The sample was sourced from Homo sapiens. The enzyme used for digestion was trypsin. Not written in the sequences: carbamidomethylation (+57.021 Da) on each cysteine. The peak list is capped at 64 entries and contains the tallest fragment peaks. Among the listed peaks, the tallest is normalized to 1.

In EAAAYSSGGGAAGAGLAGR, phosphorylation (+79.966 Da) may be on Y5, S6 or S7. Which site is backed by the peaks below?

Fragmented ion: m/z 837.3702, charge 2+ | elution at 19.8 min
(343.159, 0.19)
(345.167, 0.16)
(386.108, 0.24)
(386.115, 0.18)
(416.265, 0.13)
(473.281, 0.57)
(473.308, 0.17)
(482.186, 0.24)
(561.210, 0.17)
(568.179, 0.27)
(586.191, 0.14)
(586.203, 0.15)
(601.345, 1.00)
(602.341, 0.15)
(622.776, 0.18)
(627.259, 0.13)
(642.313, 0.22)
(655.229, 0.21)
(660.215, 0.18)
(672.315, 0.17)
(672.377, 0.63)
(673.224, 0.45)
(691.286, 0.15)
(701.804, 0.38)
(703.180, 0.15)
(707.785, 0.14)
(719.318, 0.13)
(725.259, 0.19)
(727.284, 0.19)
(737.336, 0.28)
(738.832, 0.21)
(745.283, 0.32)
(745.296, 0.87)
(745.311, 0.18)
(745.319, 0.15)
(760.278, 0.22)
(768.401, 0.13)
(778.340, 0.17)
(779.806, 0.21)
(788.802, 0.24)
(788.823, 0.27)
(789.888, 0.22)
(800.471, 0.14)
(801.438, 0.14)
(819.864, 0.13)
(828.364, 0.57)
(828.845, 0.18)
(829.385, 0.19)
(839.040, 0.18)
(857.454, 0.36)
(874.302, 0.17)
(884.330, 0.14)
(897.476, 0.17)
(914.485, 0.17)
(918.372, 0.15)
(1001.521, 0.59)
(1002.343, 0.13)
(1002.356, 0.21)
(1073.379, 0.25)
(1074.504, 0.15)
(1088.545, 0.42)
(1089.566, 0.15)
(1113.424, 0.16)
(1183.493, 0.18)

Y5 is the modified position, so the peptide reads EAAAY[Phospho]SSGGGAAGAGLAGR. Ion evidence (b5 at 586.191 and y14 at 1088.545) fits Y5, not S6. The ions b6 at 673.224, y13 at 1001.521 and y14 at 1088.545 fit Y5 and not S7.

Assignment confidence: almost certain
Ions assigned:
416.265,y4
473.281,y5
601.345,y7
672.377,y8
857.454,y11
914.485,y12
1001.521,y13
1088.545,y14
701.804,y16^2
737.336,y17^2
343.159,b4
586.191,b5
673.224,b6
874.302,b9
1002.356,b11
1073.379,b12
568.179,b5-H2O
828.364,precursor-H2O^2
828.845,precursor-NH3^2